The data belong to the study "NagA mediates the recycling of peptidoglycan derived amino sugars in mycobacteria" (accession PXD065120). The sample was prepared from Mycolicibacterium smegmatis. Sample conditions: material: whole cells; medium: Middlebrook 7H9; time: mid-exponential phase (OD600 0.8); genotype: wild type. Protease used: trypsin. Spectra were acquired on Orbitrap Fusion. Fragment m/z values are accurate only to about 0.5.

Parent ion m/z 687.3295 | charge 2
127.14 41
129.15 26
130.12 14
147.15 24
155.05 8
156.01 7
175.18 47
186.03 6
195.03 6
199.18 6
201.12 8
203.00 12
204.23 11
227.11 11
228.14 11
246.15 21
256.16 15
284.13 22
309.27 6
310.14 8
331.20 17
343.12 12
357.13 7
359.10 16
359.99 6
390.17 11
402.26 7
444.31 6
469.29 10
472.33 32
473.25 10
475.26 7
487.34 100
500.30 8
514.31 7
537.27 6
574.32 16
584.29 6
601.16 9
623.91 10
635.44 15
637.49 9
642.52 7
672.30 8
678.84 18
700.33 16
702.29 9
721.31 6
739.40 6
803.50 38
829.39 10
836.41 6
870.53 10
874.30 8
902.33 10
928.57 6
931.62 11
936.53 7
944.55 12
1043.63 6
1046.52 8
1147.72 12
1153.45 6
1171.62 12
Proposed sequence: AMGGIDGHYPEVK (confidence 0.99)
Modifications: none | Molecular formula: C60H92N16O19S | Calculated mass: 1372.6445 Da | Error: -0.1 ppm | Cleavages seen: 7 of 12 | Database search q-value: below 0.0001 | Neutral mass: 1372.644 Da | Stretches of unproven order: A1-M2, G3-I5, G7-H8, P10-E11
Assignments:
* 129.15 = y1-18
* 147.15 = y1
* 175.18 = a2
* 203.00 = b2
* 228.14 = y2-18
* 246.15 = y2
* 357.13 = y3-18
* 402.26 = a5
* 472.33 = y4
* 473.25 = y4 isotope
* 574.32 = a7
* 584.29 = b7-18
* 635.44 = y5
* 721.31 = b8-18
* 739.40 = b8
* 829.39 = y7
* 902.33 = b9
* 944.55 = y8
* 1171.62 = y11